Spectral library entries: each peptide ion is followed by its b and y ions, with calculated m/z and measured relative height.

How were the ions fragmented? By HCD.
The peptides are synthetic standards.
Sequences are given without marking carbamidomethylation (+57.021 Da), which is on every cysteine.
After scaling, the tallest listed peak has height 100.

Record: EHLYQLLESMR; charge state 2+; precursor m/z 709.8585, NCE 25
175.119 7 y_1
267.109 93 b_2
306.159 2 y_2
380.193 65 b_3
393.191 20 y_3
522.234 24 y_4
543.256 15 b_4
635.318 32 y_5
645.337 34 y_10^2+
671.315 11 b_5
748.402 39 y_6
784.399 16 b_6
876.461 49 y_7
897.483 7 b_7
1026.526 6 b_8
1039.524 100 y_8
1152.608 79 y_9

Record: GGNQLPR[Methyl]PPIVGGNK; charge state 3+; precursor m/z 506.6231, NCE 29
115.050 3 b_2
147.113 2 y_1
229.093 5 b_3
261.156 1 y_2
357.152 4 b_4
375.199 4 y_4
391.232 2 y_8^2+
470.236 3 b_5
474.267 5 y_5
476.290 3 y_9^2+
524.817 100 y_10^2+
581.359 30 y_11^2+
645.388 10 y_12^2+
684.404 1 y_7
702.410 4 y_13^2+
781.457 5 y_8

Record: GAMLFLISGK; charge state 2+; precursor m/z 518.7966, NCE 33
129.066 6 b_2
147.113 6 y_1
204.134 12 y_2
260.106 33 b_3
291.166 56 y_3
373.190 5 b_4
404.250 32 y_4
517.334 34 y_5
520.259 3 b_5
633.343 2 b_6
664.403 100 y_6
777.487 51 y_7
908.527 15 y_8

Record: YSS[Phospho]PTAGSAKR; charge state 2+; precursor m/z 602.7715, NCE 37
175.119 32 y_1
251.103 12 b_2
259.656 2 y_5^2+
295.174 5 y_6^2+
303.214 4 y_2
345.698 5 y_7^2+
374.251 7 y_3
394.225 37 y_8^2+
418.101 11 b_3
461.283 15 y_4
518.305 94 y_5
589.342 88 y_6
690.389 39 y_7
787.442 100 y_8
954.440 2 y_9
1041.472 2 y_10

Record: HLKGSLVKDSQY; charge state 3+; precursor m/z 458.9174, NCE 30
182.081 100 y_1
251.150 53 b_2
262.153 6 b_5^2+
318.695 20 b_6^2+
368.229 16 b_7^2+
379.245 7 b_3
397.172 5 y_3
432.277 7 b_8^2+
436.267 10 b_4
489.790 22 b_9^2+
523.299 14 b_5
533.306 32 b_10^2+
597.336 36 b_11^2+
636.383 18 b_6
640.294 16 y_5
735.451 26 b_7
739.362 11 y_6
863.546 3 b_8